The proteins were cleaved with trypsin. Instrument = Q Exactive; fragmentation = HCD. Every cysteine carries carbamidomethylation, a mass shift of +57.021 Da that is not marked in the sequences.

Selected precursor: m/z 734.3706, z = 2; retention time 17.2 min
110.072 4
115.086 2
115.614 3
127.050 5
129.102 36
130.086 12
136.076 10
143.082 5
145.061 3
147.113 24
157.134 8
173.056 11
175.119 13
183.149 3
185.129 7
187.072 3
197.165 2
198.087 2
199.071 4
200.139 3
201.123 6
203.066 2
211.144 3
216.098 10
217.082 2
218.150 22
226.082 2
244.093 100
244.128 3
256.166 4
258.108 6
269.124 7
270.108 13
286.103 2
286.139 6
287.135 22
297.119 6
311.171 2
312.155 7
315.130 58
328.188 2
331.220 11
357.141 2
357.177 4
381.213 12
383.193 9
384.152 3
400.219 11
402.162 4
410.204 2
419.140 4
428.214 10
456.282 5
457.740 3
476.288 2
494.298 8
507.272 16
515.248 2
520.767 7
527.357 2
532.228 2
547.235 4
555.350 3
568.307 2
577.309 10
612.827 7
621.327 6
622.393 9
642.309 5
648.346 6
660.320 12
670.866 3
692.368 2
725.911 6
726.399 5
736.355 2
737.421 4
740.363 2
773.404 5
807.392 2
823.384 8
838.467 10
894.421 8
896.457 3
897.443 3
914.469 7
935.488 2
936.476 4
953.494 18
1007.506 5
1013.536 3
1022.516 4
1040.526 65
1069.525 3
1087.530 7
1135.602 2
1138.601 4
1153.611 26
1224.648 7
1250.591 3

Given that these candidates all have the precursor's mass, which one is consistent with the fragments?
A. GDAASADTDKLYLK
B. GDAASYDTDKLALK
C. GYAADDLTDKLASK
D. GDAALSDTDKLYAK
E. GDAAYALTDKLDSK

Answer: D
Matched fragment ions of the b and y series: 10 for A, 10 for B, 1 for C, 22 for D and 9 for E.

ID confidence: 99%
Labelled peaks: 244.093 [b3], 1040.526 [y9], 315.130 [b4], 129.102 [y1-H2O], 1153.611 [y10], 147.113 [y1], 287.135 [a4], 218.150 [y2], 953.494 [y8], 381.213 [y3], 130.086 [y1-NH3], 400.219 [a5], 173.056 [b2], 838.467 [y7], 136.076 [Y immonium], 577.309 [y10++], 216.098 [a3], 428.214 [b5], 622.393 [y5], 157.134 [internal AL-CO], 494.298 [y4], 520.767 [y9++], 1224.648 [y11], 612.827 [y11++], 185.129 [internal AL], 1087.530 [b11], 297.119 [b4-H2O], 258.108 [internal DAA], 648.346 [y12++], 201.123 [y2-NH3], 143.082 [internal AA], 1022.516 [y9-H2O], 256.166 [internal AAL], 199.071 [internal DT-H2O], 737.421 [y6], 936.476 [y8-NH3], 419.140 [internal SDTD], 1250.591 [b12], 200.139 [y2-H2O], 244.128 [internal DK], 145.061 [a2], 187.072 [internal DA], 1069.525 [b11-H2O], 568.307 [y10-H2O++], 1135.602 [y10-H2O], 476.288 [y4-H2O], 226.082 [b3-H2O], 115.086 [internal AA-CO], 203.066 [internal SD], 515.248 [b6], 410.204 [b5-H2O], 217.082 [internal DT], 935.488 [y8-H2O]